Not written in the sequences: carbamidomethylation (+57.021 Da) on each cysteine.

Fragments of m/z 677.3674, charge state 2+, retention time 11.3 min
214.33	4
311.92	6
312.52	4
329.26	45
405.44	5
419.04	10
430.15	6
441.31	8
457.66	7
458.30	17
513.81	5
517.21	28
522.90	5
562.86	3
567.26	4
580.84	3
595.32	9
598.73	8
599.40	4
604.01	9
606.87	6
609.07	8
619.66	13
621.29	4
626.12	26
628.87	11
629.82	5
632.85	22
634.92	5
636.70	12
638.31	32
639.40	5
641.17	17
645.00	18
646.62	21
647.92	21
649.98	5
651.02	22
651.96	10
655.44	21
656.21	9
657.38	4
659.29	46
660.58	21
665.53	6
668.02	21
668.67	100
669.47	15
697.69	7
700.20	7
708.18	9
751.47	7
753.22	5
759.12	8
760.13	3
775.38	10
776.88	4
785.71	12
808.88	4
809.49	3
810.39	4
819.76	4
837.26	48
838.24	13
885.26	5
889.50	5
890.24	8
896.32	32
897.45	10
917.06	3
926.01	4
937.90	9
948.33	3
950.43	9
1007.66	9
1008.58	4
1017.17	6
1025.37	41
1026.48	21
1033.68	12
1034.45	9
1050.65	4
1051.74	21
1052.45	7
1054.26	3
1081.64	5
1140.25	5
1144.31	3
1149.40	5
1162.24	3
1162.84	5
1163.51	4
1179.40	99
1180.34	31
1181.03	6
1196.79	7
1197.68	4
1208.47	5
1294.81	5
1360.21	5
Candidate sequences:
1. RGDEHIELTKR (confidence 0.99)
Error: +3.1 ppm
Intensity explained: 43%
Backbone bonds with an ion: 7 of 10
Protein match: DNA-binding response OmpR family regulator (C8U37_10722, A0A2T5ILF3)
Location: 154-164
Species: Trichococcus patagoniensis
Precursor neutral mass: 1352.720 Da
Peaks accounted for:
* 517.21 = y4
* 759.12 = y6
* 896.32 = y7
* 1025.37 = y8
* 329.26 = b3
* 458.30 = b4
* 595.32 = b5
* 708.18 = b6
* 837.26 = b7
* 419.04 = b7²⁺
* 950.43 = b8
* 1179.40 = b10
* 311.92 = b3-NH3
* 430.15 = a4
* 668.67 = prec-H2O²⁺
* 760.13 = y6 isotope
* 838.24 = b7 isotope
* 897.45 = y7 isotope
* 1026.48 = y8 isotope
* 1180.34 = b10 isotope

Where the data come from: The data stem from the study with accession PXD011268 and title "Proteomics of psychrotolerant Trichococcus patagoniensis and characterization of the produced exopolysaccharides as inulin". This sample is of Trichococcus patagoniensis origin. Experimental condition: strain: DSM 18806T; material: cells; treatment: growth at 30 °C; extract: French press lysate, in-gel tryptic digest; fraction: gel slice c. Cleaved with trypsin. The mass spectrometer used was LTQ Orbitrap, with CID as the fragmentation method. Fragments were measured at unit resolution, so match them within 0.5 m/z.